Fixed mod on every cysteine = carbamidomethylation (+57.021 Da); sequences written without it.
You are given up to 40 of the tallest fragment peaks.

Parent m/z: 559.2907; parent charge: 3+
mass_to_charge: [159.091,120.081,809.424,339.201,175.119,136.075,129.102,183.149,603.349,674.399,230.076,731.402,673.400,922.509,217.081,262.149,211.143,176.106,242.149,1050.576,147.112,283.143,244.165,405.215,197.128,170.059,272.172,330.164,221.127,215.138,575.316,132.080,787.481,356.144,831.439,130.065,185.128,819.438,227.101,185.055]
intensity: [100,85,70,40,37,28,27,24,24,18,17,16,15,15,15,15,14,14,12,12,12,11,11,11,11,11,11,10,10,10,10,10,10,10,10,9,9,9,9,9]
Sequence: FTPEELEVQSELVR [0.60]
Observed mass: 1674.850 Da
What each peak is: y1+ at 175.119, y5+ at 603.349, y6+ at 731.402, a2+ at 221.127, internal SEL at 330.164, internal PEE at 356.144, immonium F at 120.081

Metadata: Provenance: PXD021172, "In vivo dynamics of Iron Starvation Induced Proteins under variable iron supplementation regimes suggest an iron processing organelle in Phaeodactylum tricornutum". The sample comes from Phaeodactylum tricornutum. Sample conditions: material: cells. The peptides come from proteins digested with trypsin. Instrument: Q Exactive Plus.